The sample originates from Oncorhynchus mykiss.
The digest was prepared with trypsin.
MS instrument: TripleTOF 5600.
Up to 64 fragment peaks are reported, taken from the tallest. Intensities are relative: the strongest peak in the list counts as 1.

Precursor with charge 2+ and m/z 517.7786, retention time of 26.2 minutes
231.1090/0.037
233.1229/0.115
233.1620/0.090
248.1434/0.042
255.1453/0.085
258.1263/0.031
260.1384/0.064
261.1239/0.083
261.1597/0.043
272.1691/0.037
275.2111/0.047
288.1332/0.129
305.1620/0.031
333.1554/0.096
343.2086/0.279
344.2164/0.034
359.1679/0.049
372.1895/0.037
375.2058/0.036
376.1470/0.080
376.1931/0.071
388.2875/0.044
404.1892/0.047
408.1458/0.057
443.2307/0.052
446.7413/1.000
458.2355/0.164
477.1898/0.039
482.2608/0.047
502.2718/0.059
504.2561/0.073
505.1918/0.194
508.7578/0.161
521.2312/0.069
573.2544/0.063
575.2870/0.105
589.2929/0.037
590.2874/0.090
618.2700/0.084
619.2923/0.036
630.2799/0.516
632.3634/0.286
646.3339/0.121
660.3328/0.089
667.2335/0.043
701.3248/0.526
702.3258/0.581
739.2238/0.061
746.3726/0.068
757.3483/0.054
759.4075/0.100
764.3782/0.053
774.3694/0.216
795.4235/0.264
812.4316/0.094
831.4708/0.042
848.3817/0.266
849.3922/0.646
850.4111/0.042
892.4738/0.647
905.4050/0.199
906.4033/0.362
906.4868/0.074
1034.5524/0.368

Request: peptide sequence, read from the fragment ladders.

Given a precursor m/z of 517.7786 and a charge of 2+, the neutral mass equals 1033.543 Da.

y fragments, read from the C-terminus, starting with one water and one proton (19.018):
y2 275.2111: +256.1933 = tentatively K + K
y3 388.2875: +113.0764 = L/I
y5 632.3634: +244.0759 = a gap that could be D + E, or M(+15.99) + P
y6 795.4235: +163.0601 = Y
y7 892.4738: +97.0503 = P
End of the y ladder to MH+: 142.08 = tentatively A + A

From these steps alone: <gap 142.08>PY<gap 244.0759>L<gap 256.1933>. Each L may be isoleucine.

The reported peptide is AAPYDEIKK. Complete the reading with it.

AA accounts for the 142.08 gap (calc. 142.074).
DE accounts for the 244.0759 gap (calc. 244.070).
KK accounts for the 256.1933 gap (calc. 256.190).
Its calculated mass is 1033.544 Da, and the precursor gives 1033.543.

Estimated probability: 0.99
Ions assigned: 275.2111 -> y2, 376.1470 -> PYD internal, 388.2875 -> y3, 446.7413 -> y7^2, 482.2608 -> y8^2, 505.1918 -> PYDE internal, 632.3634 -> y5, 746.3726 -> PYDEIK internal, 795.4235 -> y6, 892.4738 -> y7, 1034.5524 -> precursor